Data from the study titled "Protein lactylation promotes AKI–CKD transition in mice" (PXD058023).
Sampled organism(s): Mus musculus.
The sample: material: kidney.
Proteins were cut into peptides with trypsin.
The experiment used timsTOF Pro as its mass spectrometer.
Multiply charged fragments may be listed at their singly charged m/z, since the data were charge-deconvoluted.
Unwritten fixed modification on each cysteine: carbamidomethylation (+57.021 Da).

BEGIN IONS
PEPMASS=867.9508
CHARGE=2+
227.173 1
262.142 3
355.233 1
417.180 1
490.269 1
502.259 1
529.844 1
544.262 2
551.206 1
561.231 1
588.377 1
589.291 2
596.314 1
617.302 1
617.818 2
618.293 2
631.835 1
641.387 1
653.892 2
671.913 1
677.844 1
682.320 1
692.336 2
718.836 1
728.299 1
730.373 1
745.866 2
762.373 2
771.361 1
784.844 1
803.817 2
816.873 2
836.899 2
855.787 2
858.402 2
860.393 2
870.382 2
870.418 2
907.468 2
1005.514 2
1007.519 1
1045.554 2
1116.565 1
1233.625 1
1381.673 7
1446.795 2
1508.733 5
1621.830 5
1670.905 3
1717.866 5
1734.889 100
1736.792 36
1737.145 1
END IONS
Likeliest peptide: LLQM[Oxidation]DLTK[hydroxyisobutyryl]AEDISR, low, 40% / something unlisted, low, 60%
Neutral mass: 1733.887 Da
Marked peaks:
490.269,y4
1005.514,y8
1233.625,y10
1508.733,y12
1621.830,y13
227.173,b2
355.233,b3
617.302,b5
730.373,b6
1045.554,b8
682.320,y11-NH3 2+
745.866,y12-H2O 2+
1734.889,precursor